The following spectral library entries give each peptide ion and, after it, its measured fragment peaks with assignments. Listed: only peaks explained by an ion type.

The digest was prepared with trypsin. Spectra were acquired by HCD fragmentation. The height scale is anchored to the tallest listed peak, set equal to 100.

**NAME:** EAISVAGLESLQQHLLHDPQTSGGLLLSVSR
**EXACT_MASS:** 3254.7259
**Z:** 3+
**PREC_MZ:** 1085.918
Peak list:
173.092/8 = a2
175.120/5 = y1
187.108/3 = internal SV
201.087/28 = b2
253.093/3 = internal HD
296.162/8 = b3-H2O
314.169/11 = b3
383.192/26 = b4-H2O
387.189/3 = internal GLES
401.205/9 = b4
448.252/7 = y4
458.225/8 = internal ESLQ
482.262/12 = b5-H2O
610.323/8 = b7-H2O
901.546/6 = y9
965.528/10 = y18²⁺
988.580/9 = y10
1080.258/5 = parent-NH3³⁺
1089.627/9 = y11
1150.132/8 = y21²⁺
1193.656/17 = y22²⁺
1258.174/14 = y23²⁺
1258.670/29 = y23²⁺ iso1
1314.736/100 = y13
1343.226/33 = y25²⁺
1370.228/8 = y26-NH3²⁺
1378.743/40 = y26²⁺
1379.241/79 = y26²⁺ iso1
1428.289/6 = y27²⁺
1429.767/23 = y14
1471.801/17 = y28²⁺
1566.823/19 = y15
1679.901/10 = y16
ID confidence: 99%

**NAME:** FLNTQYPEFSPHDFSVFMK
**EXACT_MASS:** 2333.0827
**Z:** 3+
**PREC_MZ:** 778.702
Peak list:
147.112/16 = y1
188.103/10 = internal NT-CO
198.087/10 = internal NT-H2O
199.108/12 = internal PE-CO
216.097/20 = internal NT
227.102/26 = internal PE
228.134/8 = internal LN
230.113/22 = internal TQ
233.164/100 = a2
261.124/6 = y2-NH3
261.159/34 = b2
264.133/12 = internal QY-CO
278.153/22 = y2
292.130/6 = internal QY
326.145/18 = internal NTQ-H2O
344.156/22 = internal NTQ
374.170/12 = internal PEF
375.206/13 = b3
390.166/7 = internal YPE
425.221/18 = y3
458.236/9 = b4-H2O
461.203/15 = internal PEFS
476.254/7 = b4
505.740/11 = y8²⁺
507.216/7 = internal NTQY
524.292/6 = y4
554.268/12 = y9²⁺
671.314/7 = y11²⁺
750.345/6 = b6-NH3
758.389/12 = y6
784.365/53 = y13²⁺
784.866/58 = y13²⁺ iso1
865.897/17 = y14²⁺
866.399/21 = y14²⁺ iso1
873.413/14 = y7
1010.475/15 = y8
1107.529/49 = y9
1194.559/21 = y10
1341.633/16 = y11
1470.672/7 = y12
1567.721/49 = y13
1568.723/52 = y13 iso1
1730.777/7 = y14
ID confidence: 99%

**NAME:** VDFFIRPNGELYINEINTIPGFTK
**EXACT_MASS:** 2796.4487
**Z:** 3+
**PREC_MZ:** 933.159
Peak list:
155.082/4 = internal PG
187.108/4 = a2
216.098/6 = internal NT
228.134/5 = internal IN
244.093/9 = internal NE
248.160/8 = y2
302.151/6 = internal PGF
311.172/4 = internal INT-H2O
329.181/6 = internal INT
357.176/7 = internal INE
362.172/6 = b3
369.213/5 = internal TIPG
395.230/4 = y3
403.196/7 = internal PGFT
452.251/4 = y4
463.223/4 = internal GELY
531.287/6 = y5-H2O
549.303/100 = y5
644.841/4 = b11²⁺
662.390/7 = y6
763.431/4 = y7
778.428/7 = b6
860.458/5 = y8-NH3
877.479/14 = y8
904.463/7 = b15²⁺
989.508/18 = b8
1088.578/13 = y19²⁺
1175.588/19 = b10
1233.644/10 = y11
1260.668/5 = a11
1288.666/24 = b11
1423.733/6 = a12
1424.742/8 = a12 iso1
1451.727/37 = b12
1564.814/7 = b13
1565.818/7 = b13 iso1
1807.889/4 = b15
1808.897/5 = b15 iso1
ID confidence: 99%

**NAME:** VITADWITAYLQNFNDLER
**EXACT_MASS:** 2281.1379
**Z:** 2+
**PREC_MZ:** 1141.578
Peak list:
159.092/12 = immonium W
173.091/3 = internal TA
175.119/15 = y1
185.165/17 = a2
213.160/14 = b2
215.140/4 = internal IT
272.175/3 = internal WI-CO
286.153/2 = y2-H2O
288.120/19 = internal TAD
296.197/4 = b3-H2O
300.171/4 = internal WI
302.115/7 = internal DW
314.209/15 = b3
367.235/6 = b4-H2O
415.199/5 = internal DWI
417.246/23 = y3
474.202/11 = internal TADW
500.274/15 = b5
532.276/6 = y4
646.313/12 = y5
658.359/5 = a6
668.342/11 = b6-H2O
686.351/16 = b6
781.419/4 = b7-H2O
793.385/13 = y6
799.441/3 = b7
907.426/26 = y7
1018.465/11 = y8-NH3
1035.494/25 = y8
1148.570/43 = y9
1311.635/58 = y10
1382.669/38 = y11
1383.673/45 = y11 iso1
1466.700/5 = y12-NH3
1483.715/100 = y12
1484.722/100 = y12 iso1
1596.813/42 = y13
1782.894/13 = y14
1783.888/22 = y14 iso1
1897.895/14 = y15
ID confidence: 99%